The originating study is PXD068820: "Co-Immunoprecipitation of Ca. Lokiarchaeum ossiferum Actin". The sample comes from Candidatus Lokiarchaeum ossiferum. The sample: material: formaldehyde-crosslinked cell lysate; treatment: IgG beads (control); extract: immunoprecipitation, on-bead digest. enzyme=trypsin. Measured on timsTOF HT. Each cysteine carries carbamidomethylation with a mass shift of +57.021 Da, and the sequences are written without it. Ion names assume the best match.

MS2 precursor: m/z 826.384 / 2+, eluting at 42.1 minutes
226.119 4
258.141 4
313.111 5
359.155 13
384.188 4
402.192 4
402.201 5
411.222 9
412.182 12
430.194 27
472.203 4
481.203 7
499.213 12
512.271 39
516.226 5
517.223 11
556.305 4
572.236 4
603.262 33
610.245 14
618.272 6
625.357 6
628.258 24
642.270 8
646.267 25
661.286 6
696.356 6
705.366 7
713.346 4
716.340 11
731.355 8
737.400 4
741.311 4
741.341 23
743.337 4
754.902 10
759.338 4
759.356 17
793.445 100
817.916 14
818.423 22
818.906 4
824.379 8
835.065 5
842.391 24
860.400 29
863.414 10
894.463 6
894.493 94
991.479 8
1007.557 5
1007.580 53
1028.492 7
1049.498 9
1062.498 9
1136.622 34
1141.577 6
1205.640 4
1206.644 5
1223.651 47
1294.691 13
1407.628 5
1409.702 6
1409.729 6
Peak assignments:
m/z 603.262: y5
m/z 716.340: y6 +L
m/z 863.414: y7 +F
m/z 991.479: y8 +Q
m/z 1407.628: y12
m/z 661.286: b6
m/z 1049.498: b9 +QFL
m/z 572.236: b5-H2O
Hits:
- MLSEEAQFLPDDEK, probability 0.90
Modifications: none
Calculated mass: 1650.7447 Da
Explained intensity: 9%
Backbone bonds with an ion: 5 of 13
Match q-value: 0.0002
Protein match: Crotonobetainyl-CoA reductase (NEF87_001191, A0ABY6HN16)
Residues whose order the peaks leave open: M1-L2, S3-A6, P10-K14